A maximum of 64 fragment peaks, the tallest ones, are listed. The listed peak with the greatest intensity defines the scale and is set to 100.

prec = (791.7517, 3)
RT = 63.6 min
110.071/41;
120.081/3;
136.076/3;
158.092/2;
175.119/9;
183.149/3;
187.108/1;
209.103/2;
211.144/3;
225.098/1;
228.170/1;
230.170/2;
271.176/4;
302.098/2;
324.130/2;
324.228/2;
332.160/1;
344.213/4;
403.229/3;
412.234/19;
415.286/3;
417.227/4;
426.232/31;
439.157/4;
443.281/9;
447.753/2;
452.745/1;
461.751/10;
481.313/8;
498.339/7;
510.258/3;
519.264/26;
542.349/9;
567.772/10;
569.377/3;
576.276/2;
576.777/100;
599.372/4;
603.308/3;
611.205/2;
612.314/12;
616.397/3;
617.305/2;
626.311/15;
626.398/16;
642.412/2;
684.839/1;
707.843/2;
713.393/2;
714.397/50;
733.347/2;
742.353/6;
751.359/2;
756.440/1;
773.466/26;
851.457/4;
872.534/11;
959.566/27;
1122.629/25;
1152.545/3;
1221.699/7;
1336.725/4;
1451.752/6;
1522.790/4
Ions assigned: 110.07 is imm. H, 120.08 is imm. F, 136.08 is imm. Y, 158.09 is y1-NH3, 175.12 is y1, 183.15 is internal-PI-CO, 187.11 is internal-SV, 209.10 is internal-HA, 211.14 is internal-PI, 230.17 is intact tag, 271.18 is y2-NH3, 302.10 is internal-ADD, 324.13 is internal-DHA, 324.23 is internal-PIL, 344.21 is b1, 415.29 is a2, 417.23 is b6-H2O 2+, 426.23 is b6 2+, 439.16 is internal-DHAD, 443.28 is b2, 452.75 is b7-H2O 2+, 461.75 is b7 2+, 481.31 is y4-NH3, 498.34 is y4, 510.26 is b8-H2O 2+, 519.26 is b8 2+, 542.35 is b3, 567.77 is b9-H2O 2+, 569.38 is y5, 576.78 is b9 2+, 599.37 is b4, 617.31 is b10-H2O 2+, 626.31 is b10 2+, 626.40 is y6, 707.84 is b11 2+, 714.40 is b5, 742.35 is b12-H2O 2+, 751.36 is b12 2+, 756.44 is y7-NH3, 773.47 is y7, 851.46 is b6, 872.53 is y8, 959.57 is y9, 1122.63 is y10, 1152.55 is b9, 1221.70 is y11, 1336.73 is y12, 1451.75 is y13, 1522.79 is y14
Best candidate: [+229.1629]-NVVGDHADDVYSVFGAPILR
Confidence: 0.99
Error: +0.2 ppm | Intensity explained: 90% | Backbone bonds with an ion: 17 of 19 | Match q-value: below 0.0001 | Species: Mus musculus | Order not shown by the fragments: P17-L19

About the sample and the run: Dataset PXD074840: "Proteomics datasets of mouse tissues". Sample origin: Mus musculus. Experimental condition: strain: C57BL/6N; sex: male and female mixed in TMT set. Proteins were proteolysed with trypsin. The instrument was Orbitrap Exploris 240, and the fragmentation method was HCD.